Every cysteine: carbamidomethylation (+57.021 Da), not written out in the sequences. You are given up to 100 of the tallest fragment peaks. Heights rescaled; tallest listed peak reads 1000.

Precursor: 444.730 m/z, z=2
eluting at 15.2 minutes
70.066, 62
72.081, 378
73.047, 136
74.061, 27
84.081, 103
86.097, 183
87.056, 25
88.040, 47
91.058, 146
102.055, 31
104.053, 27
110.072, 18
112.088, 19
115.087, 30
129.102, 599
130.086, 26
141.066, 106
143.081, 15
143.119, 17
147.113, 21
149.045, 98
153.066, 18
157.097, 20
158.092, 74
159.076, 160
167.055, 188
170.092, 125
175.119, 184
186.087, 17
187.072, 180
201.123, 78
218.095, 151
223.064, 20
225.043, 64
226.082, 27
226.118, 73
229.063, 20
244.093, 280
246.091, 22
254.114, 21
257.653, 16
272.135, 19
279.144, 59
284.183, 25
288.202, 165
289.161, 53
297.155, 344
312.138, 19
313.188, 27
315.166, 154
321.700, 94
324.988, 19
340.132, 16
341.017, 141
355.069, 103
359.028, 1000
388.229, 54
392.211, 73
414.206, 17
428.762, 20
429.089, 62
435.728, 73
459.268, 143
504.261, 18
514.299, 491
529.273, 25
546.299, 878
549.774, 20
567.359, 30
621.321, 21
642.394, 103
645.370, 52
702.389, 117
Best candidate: ADGVSAVNR (0.99)
Modified residues: none | Elemental formula: C35H61N13O14 | Measured neutral mass: 887.445 Da | Order taken from the database: A1-D2
Fragment annotation:
546.299 y5
72.081 immonium V
244.093 b3
175.119 y1
187.072 b2
159.076 a2
315.166 int(GVSA)
459.268 y4
702.389 y7
158.092 y1-NH3
435.728 parent-H2O^2
388.229 y3
289.161 y2
645.370 y6
88.040 immonium D
226.082 b3-H2O
87.056 immonium N
529.273 y5-NH3
112.088 immonium R-NH3
272.135 y2-NH3

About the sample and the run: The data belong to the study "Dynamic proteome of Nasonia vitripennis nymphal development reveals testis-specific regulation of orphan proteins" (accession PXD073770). The sample was prepared from Nasonia vitripennis. The protease used was trypsin. Instrument | Q Exactive HF.